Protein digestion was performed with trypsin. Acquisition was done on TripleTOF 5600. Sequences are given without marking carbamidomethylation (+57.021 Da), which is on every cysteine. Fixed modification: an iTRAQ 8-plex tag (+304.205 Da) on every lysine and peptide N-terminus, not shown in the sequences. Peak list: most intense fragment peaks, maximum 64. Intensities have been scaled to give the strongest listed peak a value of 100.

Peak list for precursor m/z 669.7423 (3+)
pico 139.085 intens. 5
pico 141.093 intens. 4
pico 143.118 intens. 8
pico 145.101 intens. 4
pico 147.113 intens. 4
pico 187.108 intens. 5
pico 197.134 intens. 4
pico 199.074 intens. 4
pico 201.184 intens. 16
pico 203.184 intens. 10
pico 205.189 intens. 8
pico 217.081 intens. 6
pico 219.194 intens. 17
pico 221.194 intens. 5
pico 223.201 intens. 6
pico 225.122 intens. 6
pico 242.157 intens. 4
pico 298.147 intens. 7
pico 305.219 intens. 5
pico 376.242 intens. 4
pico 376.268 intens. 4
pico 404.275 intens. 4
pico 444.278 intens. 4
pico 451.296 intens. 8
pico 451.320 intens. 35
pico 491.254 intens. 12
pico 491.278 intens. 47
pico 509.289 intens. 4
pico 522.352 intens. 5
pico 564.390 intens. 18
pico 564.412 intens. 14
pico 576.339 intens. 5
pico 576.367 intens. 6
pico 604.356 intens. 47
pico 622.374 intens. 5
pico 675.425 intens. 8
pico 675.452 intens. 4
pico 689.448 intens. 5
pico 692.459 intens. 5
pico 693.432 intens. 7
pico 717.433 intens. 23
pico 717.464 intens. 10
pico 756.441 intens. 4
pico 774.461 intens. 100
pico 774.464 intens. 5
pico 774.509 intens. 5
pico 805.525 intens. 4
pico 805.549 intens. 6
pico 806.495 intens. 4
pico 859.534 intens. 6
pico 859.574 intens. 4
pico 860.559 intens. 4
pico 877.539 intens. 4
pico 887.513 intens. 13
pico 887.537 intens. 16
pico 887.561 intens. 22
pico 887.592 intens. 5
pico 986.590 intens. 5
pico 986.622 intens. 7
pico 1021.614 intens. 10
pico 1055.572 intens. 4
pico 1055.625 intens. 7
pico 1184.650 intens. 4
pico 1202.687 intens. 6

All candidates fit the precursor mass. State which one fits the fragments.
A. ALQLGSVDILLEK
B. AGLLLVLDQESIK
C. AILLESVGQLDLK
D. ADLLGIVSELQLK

D, i.e. ADLLGIVSELQLK.

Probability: 99%
Peak annotations: y1 451.320; b2 491.278; y2 564.412; a3 576.367; b3 604.356; y3-NH3 675.425; a4 689.448; y3 692.459; y10-H2O^2 693.432; b4 717.433; b5-H2O 756.441; b5 774.464; y4 805.549; b6 887.561; b7 986.622; y6 1021.614; b8-H2O 1055.625; b9 1202.687